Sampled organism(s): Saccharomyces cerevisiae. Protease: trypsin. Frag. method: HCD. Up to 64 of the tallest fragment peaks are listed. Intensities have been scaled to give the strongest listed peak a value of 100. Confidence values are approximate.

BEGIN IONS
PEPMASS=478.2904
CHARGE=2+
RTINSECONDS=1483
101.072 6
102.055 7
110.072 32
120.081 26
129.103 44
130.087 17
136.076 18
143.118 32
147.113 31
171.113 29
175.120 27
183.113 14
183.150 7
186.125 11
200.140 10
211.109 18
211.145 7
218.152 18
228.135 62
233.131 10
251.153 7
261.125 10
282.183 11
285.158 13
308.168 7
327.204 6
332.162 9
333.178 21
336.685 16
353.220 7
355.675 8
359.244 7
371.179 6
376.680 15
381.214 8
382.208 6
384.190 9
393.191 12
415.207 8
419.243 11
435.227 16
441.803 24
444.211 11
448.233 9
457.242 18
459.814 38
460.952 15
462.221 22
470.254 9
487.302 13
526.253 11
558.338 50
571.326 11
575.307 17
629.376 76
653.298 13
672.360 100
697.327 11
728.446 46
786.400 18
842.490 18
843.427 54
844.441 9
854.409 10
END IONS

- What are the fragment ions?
  y6 = 629.376 | b2 = 228.135 | y5 = 558.338 | y7 = 728.446 | y1 = 175.120 | y8 = 842.490 | b2-NH3 = 211.109 | y4 = 487.302 | NVA internal = 285.158 | a2 = 200.140 | b4-NH3 = 381.214 | y3 = 359.244 | b3 = 327.204 | immonium Q = 101.072

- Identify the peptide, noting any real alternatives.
  LNVAAQAIR (confidence 99%)

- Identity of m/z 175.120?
  At m/z 175.120: y1, corresponding to the last residue (R), charge 1+.

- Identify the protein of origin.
  ATP synthase subunit epsilon, mitochondrial (ATP15, P21306), residues 15 to 23.

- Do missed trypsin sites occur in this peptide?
  Missed cleavages: none.

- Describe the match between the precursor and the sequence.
  The theoretical m/z is 478.2878, which gives an error of +5.4 ppm.